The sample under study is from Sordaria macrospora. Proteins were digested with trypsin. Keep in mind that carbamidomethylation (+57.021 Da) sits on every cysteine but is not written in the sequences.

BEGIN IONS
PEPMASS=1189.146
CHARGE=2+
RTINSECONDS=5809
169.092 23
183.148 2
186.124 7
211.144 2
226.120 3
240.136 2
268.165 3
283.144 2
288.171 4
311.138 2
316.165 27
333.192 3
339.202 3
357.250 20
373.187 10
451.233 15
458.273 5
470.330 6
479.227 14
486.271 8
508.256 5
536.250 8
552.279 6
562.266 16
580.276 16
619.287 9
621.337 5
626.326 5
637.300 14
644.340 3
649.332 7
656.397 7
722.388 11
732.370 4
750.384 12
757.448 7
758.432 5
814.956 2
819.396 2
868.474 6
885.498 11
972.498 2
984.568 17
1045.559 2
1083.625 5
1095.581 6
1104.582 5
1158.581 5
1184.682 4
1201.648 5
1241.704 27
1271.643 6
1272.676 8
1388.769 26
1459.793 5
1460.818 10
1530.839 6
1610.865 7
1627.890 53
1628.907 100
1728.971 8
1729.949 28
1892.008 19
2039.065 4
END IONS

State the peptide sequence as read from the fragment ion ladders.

The precursor sits at m/z 1189.146 with charge 2+, so the neutral mass is 2376.277 Da.

Starting from water plus a proton (19.018), the y series reads from the C-terminus:
y 357.250: +338.232 = a gap, left open
y 470.330: +113.080 = L/I
y 656.397: +186.067 = tentatively W, or A + D, or E + G, order unknown
y 757.448: +101.051 = T
y 885.498: +128.050 = Q
y 984.568: +99.070 = V
y 1083.625: +99.057 = V
y 1184.682: +101.057 = T
y 1241.704: +57.022 = G
y 1388.769: +147.065 = F
y 1459.793: +71.024 = A
y 1530.839: +71.046 = A
y 1627.890: +97.051 = P
y 1892.008: +264.118 = tentatively T + Y, order unknown
y 2039.065: +147.057 = F
Remaining mass between the last y ion and MH+: 338.22 = a gap, left open

The b ladder begins at 1.007 (a proton) and is read from the N-terminus:
b 268.165: +267.158 = a gap, left open
b 339.202: +71.037 = A
b 486.271: +147.069 = F
b 649.332: +163.061 = Y
b 750.384: +101.052 = T

Putting the steps together: [267.158 Da]AFYTPAAFGTVVQT[186.067 Da]L[338.232 Da]. This is not a full sequence. L is written for L/I.

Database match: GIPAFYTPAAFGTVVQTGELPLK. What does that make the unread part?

267.158 Da is GIP, whose residues add up to 267.158.
186.067 Da is GE, whose residues add up to 186.064.
338.232 Da is PLK, whose residues add up to 338.232.
Whole peptide: calculated 2376.273 Da, measured 2376.277.

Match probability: 99%
Ion assignments:
m/z 183.148: internal IP-CO
m/z 211.144: internal IP
m/z 268.165: b(3)
m/z 283.144: internal FY-CO
m/z 311.138: internal FY
m/z 316.165: internal PAF
m/z 339.202: b(4)
m/z 357.250: y(3)
m/z 458.273: a(5)
m/z 470.330: y(4)
m/z 479.227: internal PAFY
m/z 486.271: b(5)
m/z 580.276: internal PAFYT
m/z 621.337: a(6)
m/z 649.332: b(6)
m/z 656.397: y(6)
m/z 722.388: a(7)
m/z 732.370: b(7)-H2O
m/z 750.384: b(7)
m/z 757.448: y(7)
m/z 868.474: y(8)-NH3
m/z 885.498: y(8)
m/z 984.568: y(9)
m/z 1083.625: y(10)
m/z 1095.581: y(21)-NH3²⁺
m/z 1184.682: y(11)
m/z 1241.704: y(12)
m/z 1388.769: y(13)
m/z 1459.793: y(14)
m/z 1530.839: y(15)
m/z 1610.865: y(16)-NH3
m/z 1627.890: y(16)
m/z 1628.907: y(16) iso1
m/z 1728.971: y(17)
m/z 1892.008: y(18)
m/z 2039.065: y(19)